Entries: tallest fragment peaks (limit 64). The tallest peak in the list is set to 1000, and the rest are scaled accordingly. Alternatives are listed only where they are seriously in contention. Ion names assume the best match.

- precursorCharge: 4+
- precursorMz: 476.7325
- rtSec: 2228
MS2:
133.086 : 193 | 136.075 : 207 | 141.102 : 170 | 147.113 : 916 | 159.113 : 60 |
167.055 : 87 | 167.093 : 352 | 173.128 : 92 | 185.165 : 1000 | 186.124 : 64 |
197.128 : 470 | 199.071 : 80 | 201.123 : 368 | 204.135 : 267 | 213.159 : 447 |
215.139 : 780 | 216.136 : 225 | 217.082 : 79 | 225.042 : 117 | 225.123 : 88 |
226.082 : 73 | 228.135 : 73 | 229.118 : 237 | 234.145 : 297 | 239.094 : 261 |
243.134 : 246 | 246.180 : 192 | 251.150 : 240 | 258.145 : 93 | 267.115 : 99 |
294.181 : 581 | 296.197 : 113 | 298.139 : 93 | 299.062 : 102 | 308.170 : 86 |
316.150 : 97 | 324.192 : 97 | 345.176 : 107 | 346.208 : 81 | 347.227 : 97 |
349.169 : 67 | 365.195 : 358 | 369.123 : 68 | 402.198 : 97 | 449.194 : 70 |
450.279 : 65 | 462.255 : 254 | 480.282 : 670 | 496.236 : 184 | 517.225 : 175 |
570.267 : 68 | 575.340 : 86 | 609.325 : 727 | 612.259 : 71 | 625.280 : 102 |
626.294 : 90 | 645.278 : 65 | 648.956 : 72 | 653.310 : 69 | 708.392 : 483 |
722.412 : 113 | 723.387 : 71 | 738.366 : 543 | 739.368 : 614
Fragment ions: none
Match: unidentified
Neutral mass: 1902.901 Da

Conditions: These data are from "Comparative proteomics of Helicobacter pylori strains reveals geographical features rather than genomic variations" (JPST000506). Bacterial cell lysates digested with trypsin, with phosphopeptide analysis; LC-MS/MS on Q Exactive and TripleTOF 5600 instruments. Conditions of this sample: organism: Helicobacter pylori. The digest was prepared with trypsin.